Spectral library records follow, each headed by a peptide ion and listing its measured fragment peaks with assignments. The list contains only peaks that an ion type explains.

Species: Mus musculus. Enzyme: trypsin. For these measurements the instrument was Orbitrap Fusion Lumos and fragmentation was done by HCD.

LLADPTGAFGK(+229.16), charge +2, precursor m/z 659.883
120.081 -> I=6 [F immonium]
159.076 -> I=3 [TG internal]
171.113 -> I=13 [PT-CO internal]
181.097 -> I=4 [PT-H2O internal]
185.092 -> I=5 [DP-CO internal]
185.128 -> I=3 [LA internal]
199.108 -> I=12 [PT internal]
199.180 -> I=62 [a2]
212.103 -> I=4 [TGA-H2O internal]
213.087 -> I=3 [DP internal]
227.175 -> I=38 [b2]
230.113 -> I=4 [TGA internal]
230.170 -> I=25 [intact tag]
238.118 -> I=8 [PTG-H2O internal]
256.129 -> I=12 [PTG internal]
298.212 -> I=5 [b3]
300.155 -> I=10 [LAD internal]
314.135 -> I=3 [DPT internal]
327.166 -> I=11 [PTGA internal]
371.156 -> I=3 [DPTG internal]
376.276 -> I=28 [y1]
413.240 -> I=5 [b4]
433.297 -> I=73 [y2]
453.766 -> I=11 [y7^2+]
580.366 -> I=94 [y3]
651.403 -> I=29 [y4]
708.424 -> I=80 [y5]
791.461 -> I=5 [y6-H2O]
809.472 -> I=49 [y6]
888.514 -> I=8 [y7-H2O]
906.524 -> I=100 [y7]
1021.551 -> I=10 [y8]
1092.588 -> I=11 [y9]
Assignment confidence: confident

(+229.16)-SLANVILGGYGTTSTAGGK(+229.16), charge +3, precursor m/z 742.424
136.076 -> I=25 [Y immonium]
159.076 -> I=2 [GT internal]
193.097 -> I=4 [GY-CO internal]
221.092 -> I=3 [GY internal]
228.134 -> I=4 [LGG internal]
230.170 -> I=19 [intact tag]
278.113 -> I=2 [GGY internal]
317.202 -> I=6 [b1]
335.135 -> I=2 [GGYG internal]
376.276 -> I=14 [y1]
402.292 -> I=2 [a2]
430.287 -> I=9 [b2]
433.297 -> I=21 [y2]
490.319 -> I=67 [y3]
501.324 -> I=12 [b3]
561.356 -> I=39 [y4]
587.372 -> I=3 [a4]
615.367 -> I=71 [b4]
662.404 -> I=26 [y5]
686.440 -> I=15 [a5]
714.435 -> I=100 [b5]
731.426 -> I=3 [y6-H2O]
749.436 -> I=28 [y6]
799.524 -> I=4 [a6]
827.519 -> I=67 [b6]
850.483 -> I=16 [y7]
940.603 -> I=25 [b7]
951.530 -> I=6 [y8]
990.542 -> I=2 [y9-H2O]
997.625 -> I=12 [b8]
1008.553 -> I=12 [y9]
1054.646 -> I=21 [b9]
1055.649 -> I=21 [b9 13C]
1189.714 -> I=4 [a10]
1190.718 -> I=5 [a10 13C]
1217.711 -> I=4 [b10]
1274.729 -> I=5 [b11]
1275.732 -> I=5 [b11 13C]
1285.660 -> I=4 [y12]
1286.663 -> I=5 [y12 13C]
Assignment confidence: confident

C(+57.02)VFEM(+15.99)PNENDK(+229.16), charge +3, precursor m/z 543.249
120.081 -> I=45 [F immonium]
133.043 -> I=14 [a1]
212.103 -> I=18 [PN internal]
230.170 -> I=63 [intact tag]
232.111 -> I=100 [a2]
249.123 -> I=5 [FE-CO internal]
259.075 -> I=5 [EM(+15.99)-H2O internal]
260.106 -> I=34 [b2]
277.085 -> I=9 [EM(+15.99) internal]
277.119 -> I=20 [FE internal]
341.146 -> I=9 [PNE internal]
376.276 -> I=69 [y1]
406.144 -> I=9 [FEM(+15.99)-H2O internal]
407.175 -> I=22 [b3]
424.154 -> I=17 [FEM(+15.99) internal]
464.732 -> I=4 [y6-NH3^2+]
491.303 -> I=38 [y2]
518.206 -> I=4 [b4-H2O]
536.218 -> I=24 [b4]
588.320 -> I=11 [y3-NH3]
605.346 -> I=39 [y3]
683.253 -> I=7 [b5]
716.378 -> I=14 [y4-H2O]
717.363 -> I=6 [y4-NH3]
734.388 -> I=23 [y4]
831.405 -> I=7 [y5-NH3]
848.432 -> I=6 [y5]
928.456 -> I=6 [y6-NH3]
945.484 -> I=7 [y6]
Assignment confidence: confident

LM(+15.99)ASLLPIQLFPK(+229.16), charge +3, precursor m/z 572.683
120.081 -> I=12 [F immonium]
183.149 -> I=9 [LP-CO internal]
197.128 -> I=2 [b2-CH4SO]
211.144 -> I=6 [LP internal]
214.155 -> I=3 [IQ-CO internal]
219.080 -> I=3 [M(+15.99)A internal]
230.170 -> I=11 [intact tag]
237.168 -> I=12 [y2^2+]
242.150 -> I=3 [IQ internal]
261.127 -> I=4 [b2]
288.101 -> I=2 [M(+15.99)AS-H2O internal]
296.197 -> I=1 [SLL-H2O internal]
306.112 -> I=1 [M(+15.99)AS internal]
314.207 -> I=1 [SLL internal]
332.164 -> I=3 [b3]
339.203 -> I=15 [PIQ internal]
376.276 -> I=25 [y1]
385.245 -> I=2 [ASLL internal]
401.185 -> I=6 [b4-H2O]
419.196 -> I=5 [b4]
452.287 -> I=3 [LPIQ internal]
468.282 -> I=2 [b5-CH4SO]
473.328 -> I=100 [y2]
486.274 -> I=1 [QLFP internal]
504.285 -> I=3 [a5]
514.269 -> I=7 [b5-H2O]
532.280 -> I=13 [b5]
581.365 -> I=8 [b6-CH4SO]
602.386 -> I=2 [y3-H2O]
617.369 -> I=6 [a6]
620.397 -> I=16 [y3]
627.353 -> I=9 [b6-H2O]
645.364 -> I=22 [b6]
724.406 -> I=1 [b7-H2O]
733.481 -> I=6 [y4]
742.416 -> I=4 [b7]
844.513 -> I=3 [y5-NH3]
855.500 -> I=3 [b8]
861.538 -> I=2 [y5]
983.558 -> I=1 [b9]
Assignment confidence: confident

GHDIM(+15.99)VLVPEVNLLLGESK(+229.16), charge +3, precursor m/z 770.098
195.088 -> I=5 [b2]
199.108 -> I=7 [PE-CO internal]
199.181 -> I=4 [LL-CO internal]
200.139 -> I=4 [NL-CO internal]
214.119 -> I=4 [VN internal]
227.103 -> I=31 [PE internal]
227.175 -> I=3 [LL internal]
228.134 -> I=3 [NL internal]
230.170 -> I=17 [intact tag]
310.115 -> I=10 [b3]
326.171 -> I=15 [VPE internal]
327.203 -> I=3 [VNL internal]
341.219 -> I=3 [NLL internal]
360.196 -> I=2 [IM(+15.99)V internal]
376.154 -> I=3 [DIM(+15.99) internal]
376.276 -> I=22 [y1]
423.199 -> I=8 [b4]
440.214 -> I=31 [PEVN internal]
463.308 -> I=36 [y2]
475.223 -> I=2 [DIM(+15.99)V internal]
506.235 -> I=2 [b5-CH4SO]
553.298 -> I=14 [PEVNL internal]
570.235 -> I=8 [b5]
574.339 -> I=3 [y3-H2O]
592.351 -> I=19 [y3]
605.305 -> I=4 [b6-CH4SO]
631.362 -> I=4 [y4-H2O]
641.307 -> I=4 [a6]
649.372 -> I=100 [y4]
666.381 -> I=2 [PEVNLL internal]
669.303 -> I=20 [b6]
718.388 -> I=7 [b7-CH4SO]
744.444 -> I=2 [y5-H2O]
754.392 -> I=5 [a7]
762.456 -> I=52 [y5]
782.387 -> I=28 [b7]
817.457 -> I=13 [b8-CH4SO]
853.460 -> I=6 [a8]
863.445 -> I=3 [b8-H2O]
875.540 -> I=15 [y6]
881.455 -> I=62 [b8]
988.622 -> I=2 [y7]
1107.550 -> I=9 [b10]
1206.620 -> I=3 [b11]
1207.621 -> I=4 [b11 13C]
1320.659 -> I=3 [b12]
1321.665 -> I=5 [b12 13C]
Assignment confidence: confident

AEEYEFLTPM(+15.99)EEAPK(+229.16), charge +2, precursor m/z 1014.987
120.081 -> I=6 [F immonium]
136.076 -> I=11 [Y immonium]
173.092 -> I=9 [a2]
201.087 -> I=22 [b2]
230.170 -> I=14 [intact tag]
233.165 -> I=3 [FL-CO internal]
241.082 -> I=3 [EE-H2O internal]
245.095 -> I=6 [PM(+15.99) internal]
249.123 -> I=3 [EF-CO internal]
259.093 -> I=8 [EE internal]
261.160 -> I=3 [FL internal]
265.118 -> I=8 [EY-CO internal]
275.103 -> I=6 [EY-H2O internal]
277.118 -> I=7 [EF internal]
293.113 -> I=20 [EY internal]
302.135 -> I=2 [a3]
312.119 -> I=3 [b3-H2O]
330.130 -> I=18 [b3]
344.197 -> I=2 [FLT-H2O internal]
362.208 -> I=3 [FLT internal]
374.138 -> I=3 [PM(+15.99)E internal]
376.276 -> I=16 [y1]
404.146 -> I=9 [EEY-H2O internal]
422.156 -> I=7 [EEY internal]
440.182 -> I=6 [YEF internal]
465.198 -> I=3 [a4]
473.329 -> I=100 [y2]
475.184 -> I=3 [b4-H2O]
493.193 -> I=4 [b4]
503.181 -> I=3 [PM(+15.99)EE internal]
544.366 -> I=29 [y3]
574.218 -> I=3 [PM(+15.99)EEA internal]
594.242 -> I=2 [a5]
622.236 -> I=3 [b5]
655.398 -> I=2 [y4-H2O]
673.408 -> I=11 [y4]
784.440 -> I=5 [y5-H2O]
802.451 -> I=11 [y5]
885.488 -> I=6 [y6-CH4SO]
982.540 -> I=56 [y7-CH4SO]
1046.538 -> I=14 [y7]
1083.587 -> I=13 [y8-CH4SO]
1147.585 -> I=4 [y8]
1148.588 -> I=4 [y8 13C]
1196.670 -> I=4 [y9-CH4SO]
Assignment confidence: fairly confident